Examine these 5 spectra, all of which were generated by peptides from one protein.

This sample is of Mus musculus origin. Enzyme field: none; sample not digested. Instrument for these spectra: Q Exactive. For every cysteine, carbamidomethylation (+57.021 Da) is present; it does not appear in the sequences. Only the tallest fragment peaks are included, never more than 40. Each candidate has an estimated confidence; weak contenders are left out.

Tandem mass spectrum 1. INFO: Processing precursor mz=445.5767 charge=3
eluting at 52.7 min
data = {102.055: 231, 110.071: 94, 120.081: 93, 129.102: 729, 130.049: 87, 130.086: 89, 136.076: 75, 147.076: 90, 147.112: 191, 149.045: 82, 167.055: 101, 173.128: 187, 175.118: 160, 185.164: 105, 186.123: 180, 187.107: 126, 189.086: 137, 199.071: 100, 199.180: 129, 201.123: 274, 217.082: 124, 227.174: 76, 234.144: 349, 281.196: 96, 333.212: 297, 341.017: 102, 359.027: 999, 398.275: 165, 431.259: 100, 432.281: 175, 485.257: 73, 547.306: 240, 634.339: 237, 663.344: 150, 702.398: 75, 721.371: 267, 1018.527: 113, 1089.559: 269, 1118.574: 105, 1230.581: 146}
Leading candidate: GKLVSESSDVVSK
Chance of being right: 0.99
Assigned peaks: 102.055 [immonium E]; 129.102 [y1-18]; 130.086 [y1-17]; 147.112 [y1]; 186.123 [b2]; 234.144 [y2]; 281.196 [b3-18]; 333.212 [y3]; 398.275 [b4]; 432.281 [y4]; 547.306 [y5]; 634.339 [y6]; 721.371 [y7]

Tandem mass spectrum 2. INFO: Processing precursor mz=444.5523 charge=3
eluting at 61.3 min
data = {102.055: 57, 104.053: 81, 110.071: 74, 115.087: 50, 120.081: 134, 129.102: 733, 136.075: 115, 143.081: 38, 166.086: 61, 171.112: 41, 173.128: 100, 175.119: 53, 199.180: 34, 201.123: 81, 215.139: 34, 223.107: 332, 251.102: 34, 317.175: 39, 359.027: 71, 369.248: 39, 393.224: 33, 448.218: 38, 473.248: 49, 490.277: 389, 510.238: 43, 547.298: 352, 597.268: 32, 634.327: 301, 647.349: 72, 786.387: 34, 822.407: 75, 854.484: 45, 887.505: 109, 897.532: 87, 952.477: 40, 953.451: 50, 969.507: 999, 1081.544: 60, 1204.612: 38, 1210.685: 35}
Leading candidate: SYKMSTSGPRAF
Chance of being right: 0.99
Assigned peaks: 104.053 [immonium M]; 120.081 [immonium F]; 136.075 [immonium Y]; 166.086 [y1]; 223.107 [a2]; 251.102 [b2]; 393.224 [y3]; 448.218 [internal-KMST]; 473.248 [y4-17]; 490.277 [y4]; 510.238 [b4]; 547.298 [y5]; 597.268 [b5]; 634.327 [y6]; 822.407 [y8]; 953.451 [y9]; 1081.544 [y10]

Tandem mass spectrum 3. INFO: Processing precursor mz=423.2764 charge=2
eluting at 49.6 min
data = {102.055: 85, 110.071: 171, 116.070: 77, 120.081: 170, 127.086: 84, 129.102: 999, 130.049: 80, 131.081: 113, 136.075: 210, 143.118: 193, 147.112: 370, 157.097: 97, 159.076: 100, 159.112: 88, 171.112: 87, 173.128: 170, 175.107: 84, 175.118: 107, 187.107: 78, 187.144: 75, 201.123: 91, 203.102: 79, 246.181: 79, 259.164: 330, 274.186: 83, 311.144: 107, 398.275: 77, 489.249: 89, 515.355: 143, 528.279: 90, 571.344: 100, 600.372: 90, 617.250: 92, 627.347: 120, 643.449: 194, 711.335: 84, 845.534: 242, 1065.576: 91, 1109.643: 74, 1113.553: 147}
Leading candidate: TTKAVVVK
Chance of being right: 0.98
Assigned peaks: 129.102 [y1-18]; 147.112 [y1]; 175.107 [a2]; 203.102 [b2]; 246.181 [y2]; 515.355 [y5]; 600.372 [b6]; 643.449 [y6]

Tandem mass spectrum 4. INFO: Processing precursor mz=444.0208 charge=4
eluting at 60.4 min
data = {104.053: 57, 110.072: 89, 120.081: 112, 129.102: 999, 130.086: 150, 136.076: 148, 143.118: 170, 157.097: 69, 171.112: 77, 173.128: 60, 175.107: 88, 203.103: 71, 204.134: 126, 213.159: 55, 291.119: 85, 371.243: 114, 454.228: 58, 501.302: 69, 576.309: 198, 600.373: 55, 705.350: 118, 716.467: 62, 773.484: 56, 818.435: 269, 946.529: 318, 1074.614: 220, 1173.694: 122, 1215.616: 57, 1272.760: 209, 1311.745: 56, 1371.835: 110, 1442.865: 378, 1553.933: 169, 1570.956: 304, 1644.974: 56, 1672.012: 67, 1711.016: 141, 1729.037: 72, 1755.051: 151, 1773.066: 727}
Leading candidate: TTKAVVVKKIETRDGK
Chance of being right: 0.99
Assigned peaks: 129.102 [y1-18]; 130.086 [y1-17]; 143.118 [internal-AV-28]; 157.097 [b3-18^2]; 171.112 [internal-AV]; 175.107 [a2]; 203.103 [b2]; 204.134 [y2]; 501.302 [b5]; 576.309 [y5]; 600.373 [b6]; 705.350 [y6]; 818.435 [y7]; 946.529 [y8]; 1173.694 [y10]; 1272.760 [y11]; 1371.835 [y12]; 1442.865 [y13]; 1553.933 [y14-17]; 1570.956 [y14]; 1672.012 [y15]; 1773.066 [precursor]

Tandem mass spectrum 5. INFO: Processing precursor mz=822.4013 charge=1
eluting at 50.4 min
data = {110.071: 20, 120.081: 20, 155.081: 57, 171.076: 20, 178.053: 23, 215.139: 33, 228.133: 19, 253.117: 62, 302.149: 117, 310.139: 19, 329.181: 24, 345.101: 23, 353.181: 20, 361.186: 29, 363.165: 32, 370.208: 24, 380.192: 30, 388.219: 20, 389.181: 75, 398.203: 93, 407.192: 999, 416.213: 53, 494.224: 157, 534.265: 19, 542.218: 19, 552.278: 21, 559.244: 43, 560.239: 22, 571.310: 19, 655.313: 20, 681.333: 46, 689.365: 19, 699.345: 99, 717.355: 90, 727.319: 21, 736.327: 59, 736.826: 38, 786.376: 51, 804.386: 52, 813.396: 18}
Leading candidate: GGLTSPGFS
Chance of being right: 0.99
Assigned peaks: 120.081 [immonium F]; 155.081 [internal-PG]; 215.139 [internal-LT]; 228.133 [b3]; 253.117 [y2]; 302.149 [internal-PGF]; 310.139 [y3]; 329.181 [b4]; 388.219 [a5]; 389.181 [y4-18]; 398.203 [b5-18]; 407.192 [y4]; 416.213 [b5]; 494.224 [y5]; 552.278 [b7-18]; 689.365 [a8]; 699.345 [b8-18]; 717.355 [b8]; 804.386 [precursor-18]

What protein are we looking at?
Keratin, type II cytoskeletal 8 (Krt8, P11679).

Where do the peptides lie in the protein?
SYKMSTSGPRAF (9-20), GGLTSPGFS (434-442), TTKAVVVK (464-471), TTKAVVVKKIETRDGK (464-479), GKLVSESSDVVSK (478-490).

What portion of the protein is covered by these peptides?
Of the 490 residues in the protein, the peptides cover 48, or 10%.